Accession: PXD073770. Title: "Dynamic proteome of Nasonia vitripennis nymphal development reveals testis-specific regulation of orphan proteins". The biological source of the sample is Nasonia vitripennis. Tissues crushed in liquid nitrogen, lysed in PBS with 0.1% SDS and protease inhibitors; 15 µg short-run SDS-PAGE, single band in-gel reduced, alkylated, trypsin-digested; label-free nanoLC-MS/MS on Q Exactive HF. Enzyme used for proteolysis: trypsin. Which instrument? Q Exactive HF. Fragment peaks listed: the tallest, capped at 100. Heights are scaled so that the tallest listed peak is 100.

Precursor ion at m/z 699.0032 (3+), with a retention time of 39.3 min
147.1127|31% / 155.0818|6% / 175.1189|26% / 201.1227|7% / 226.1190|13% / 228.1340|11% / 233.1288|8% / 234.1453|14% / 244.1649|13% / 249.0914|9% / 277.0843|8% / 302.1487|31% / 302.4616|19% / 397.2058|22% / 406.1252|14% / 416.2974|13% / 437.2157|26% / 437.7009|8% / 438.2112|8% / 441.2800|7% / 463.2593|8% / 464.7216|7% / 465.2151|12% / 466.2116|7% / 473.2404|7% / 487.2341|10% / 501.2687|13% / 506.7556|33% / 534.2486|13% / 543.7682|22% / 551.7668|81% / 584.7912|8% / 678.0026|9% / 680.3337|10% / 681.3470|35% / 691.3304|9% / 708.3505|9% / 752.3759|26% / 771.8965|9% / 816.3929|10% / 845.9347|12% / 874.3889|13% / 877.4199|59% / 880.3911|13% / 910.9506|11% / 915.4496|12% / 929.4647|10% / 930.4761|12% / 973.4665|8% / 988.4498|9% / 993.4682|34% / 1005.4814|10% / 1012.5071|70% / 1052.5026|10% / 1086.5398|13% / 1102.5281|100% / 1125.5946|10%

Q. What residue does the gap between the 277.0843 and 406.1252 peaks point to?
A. They sit 129.0409 apart, and that matches glutamate (E) (residue mass 129.0426).

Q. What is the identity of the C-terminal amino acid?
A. Residue: arginine (R).

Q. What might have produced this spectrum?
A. M[+15.9949]EEFKAQLPQGEC[+57.0215]DKLR (prob. 0.99)

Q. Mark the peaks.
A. 175.1189 = y1 | 416.2974 = y3 | 877.4199 = y7 | 1005.4814 = y8 | 1102.5281 = y9 | 551.7668 = y9++ | 771.8965 = y13++ | 277.0843 = b2 | 406.1252 = b3 | 880.3911 = b7 | 993.4682 = b8 | 988.4498 = y8-NH3 | 929.4647 = b8-CH4SO | 249.0914 = a2 | 441.2800 = int(KAQL) | 930.4761 = b8-CH4SO isotope

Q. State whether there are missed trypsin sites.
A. Missed sites: 2, after K5 and K15.